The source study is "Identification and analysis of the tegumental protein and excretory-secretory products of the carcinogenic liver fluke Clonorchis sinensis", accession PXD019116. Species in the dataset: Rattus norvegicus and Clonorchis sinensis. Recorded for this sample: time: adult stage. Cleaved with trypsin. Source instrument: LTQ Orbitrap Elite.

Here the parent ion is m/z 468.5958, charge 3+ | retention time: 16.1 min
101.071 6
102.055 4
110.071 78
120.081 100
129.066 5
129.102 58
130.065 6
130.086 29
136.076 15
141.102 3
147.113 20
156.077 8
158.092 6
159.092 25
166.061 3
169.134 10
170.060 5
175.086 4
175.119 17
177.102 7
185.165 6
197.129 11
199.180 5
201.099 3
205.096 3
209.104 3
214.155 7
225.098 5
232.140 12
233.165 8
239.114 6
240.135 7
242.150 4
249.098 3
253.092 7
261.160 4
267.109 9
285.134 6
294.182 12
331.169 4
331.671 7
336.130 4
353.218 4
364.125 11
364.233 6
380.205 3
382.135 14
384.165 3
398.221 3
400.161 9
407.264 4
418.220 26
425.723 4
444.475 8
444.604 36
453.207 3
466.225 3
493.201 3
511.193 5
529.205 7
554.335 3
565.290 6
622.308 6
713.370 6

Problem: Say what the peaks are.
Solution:
  101.071 imm. Q
  102.055 imm. E
  110.071 imm. H
  120.081 b2-H2O++
  129.102 y1-H2O
  130.086 y1-NH3
  147.113 y1
  240.135 b2-NH3
  294.182 y2
  353.218 b3-NH3
  364.125 int EDH-H2O
  382.135 int EDH
  398.221 int HFL
  400.161 int DHF
  407.264 y3
  425.723 b7++
  529.205 int EDHF
  554.335 y4
  713.370 b6

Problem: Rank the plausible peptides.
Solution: KQLVEDHFLFK, probability 99%